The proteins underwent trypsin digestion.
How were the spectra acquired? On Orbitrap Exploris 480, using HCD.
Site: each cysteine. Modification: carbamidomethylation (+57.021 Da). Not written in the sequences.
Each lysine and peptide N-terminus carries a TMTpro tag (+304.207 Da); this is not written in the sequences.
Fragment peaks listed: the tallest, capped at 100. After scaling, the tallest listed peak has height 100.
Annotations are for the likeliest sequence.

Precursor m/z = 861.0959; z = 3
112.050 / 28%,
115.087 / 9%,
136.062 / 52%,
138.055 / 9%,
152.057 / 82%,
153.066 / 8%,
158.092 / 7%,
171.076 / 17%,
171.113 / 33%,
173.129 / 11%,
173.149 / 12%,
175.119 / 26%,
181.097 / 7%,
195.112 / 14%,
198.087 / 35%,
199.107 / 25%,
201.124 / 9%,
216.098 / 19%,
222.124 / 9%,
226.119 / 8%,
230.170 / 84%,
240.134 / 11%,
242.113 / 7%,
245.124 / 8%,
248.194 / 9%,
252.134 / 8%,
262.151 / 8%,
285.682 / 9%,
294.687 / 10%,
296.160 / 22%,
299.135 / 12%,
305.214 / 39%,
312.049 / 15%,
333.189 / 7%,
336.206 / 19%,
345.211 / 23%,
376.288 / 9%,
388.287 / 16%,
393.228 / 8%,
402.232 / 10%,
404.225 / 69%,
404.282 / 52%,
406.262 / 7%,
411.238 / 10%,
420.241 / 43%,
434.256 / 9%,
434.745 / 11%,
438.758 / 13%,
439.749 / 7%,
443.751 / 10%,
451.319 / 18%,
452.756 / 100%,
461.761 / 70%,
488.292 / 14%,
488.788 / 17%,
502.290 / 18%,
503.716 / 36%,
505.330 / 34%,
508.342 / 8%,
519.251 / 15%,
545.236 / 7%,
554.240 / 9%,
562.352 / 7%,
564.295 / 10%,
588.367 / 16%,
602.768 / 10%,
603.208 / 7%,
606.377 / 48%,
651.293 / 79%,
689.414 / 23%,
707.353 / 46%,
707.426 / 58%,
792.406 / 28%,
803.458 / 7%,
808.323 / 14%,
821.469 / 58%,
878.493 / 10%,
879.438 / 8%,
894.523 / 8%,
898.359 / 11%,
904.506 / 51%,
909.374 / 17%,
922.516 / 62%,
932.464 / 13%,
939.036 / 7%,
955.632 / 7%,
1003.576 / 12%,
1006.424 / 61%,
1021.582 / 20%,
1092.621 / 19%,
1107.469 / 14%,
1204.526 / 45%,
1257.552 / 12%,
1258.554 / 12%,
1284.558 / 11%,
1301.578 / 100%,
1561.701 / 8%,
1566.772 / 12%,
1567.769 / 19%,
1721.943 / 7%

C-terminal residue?
Arginine (R)

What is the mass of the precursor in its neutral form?
Take the m/z, subtract 1.00728, multiply what remains by 3, and you get 2580.266 Da.

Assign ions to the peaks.
mz,ion
175.119,y1
262.151,y2
333.189,y3
404.225,y4
519.251,y5
808.323,y7
909.374,y8
1006.424,y9
503.716,y9++
1107.469,y10
554.240,y10++
1204.526,y11
602.768,y11++
1301.578,y12
651.293,y12++
404.282,b1
505.330,b2
606.377,b3
707.426,b4
821.469,b5
922.516,b6
1021.582,b7
1092.621,b8
158.092,y1-NH3
245.124,y2-NH3
545.236,y10-H2O++
1284.558,y12-NH3
588.367,b3-H2O
689.414,b4-H2O
803.458,b5-H2O
904.506,b6-H2O
1003.576,b7-H2O
376.288,a1
894.523,a6
171.113,internal VA
173.129,internal TV-CO
181.097,internal TP-H2O
195.112,internal PP
198.087,internal TN-H2O
199.107,internal TP
201.124,internal TV
216.098,internal TN
296.160,internal TPP
603.208,internal PTCED
305.214,tag ion

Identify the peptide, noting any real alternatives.
VTTTNTVASTPPTPTCEDAASR
P(correct): 0.99
Competing matches: none close

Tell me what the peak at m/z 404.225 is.
m/z 404.225 corresponds to y4, i.e. the last 4 residues (AASR), charge 1+.

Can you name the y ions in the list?
y1, y2, y3, y4, y5, y7, y8, y9, y10, y11 and y12.

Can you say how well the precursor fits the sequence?
The calculated m/z equals 861.0960; accordingly, the error equals -0.1 ppm.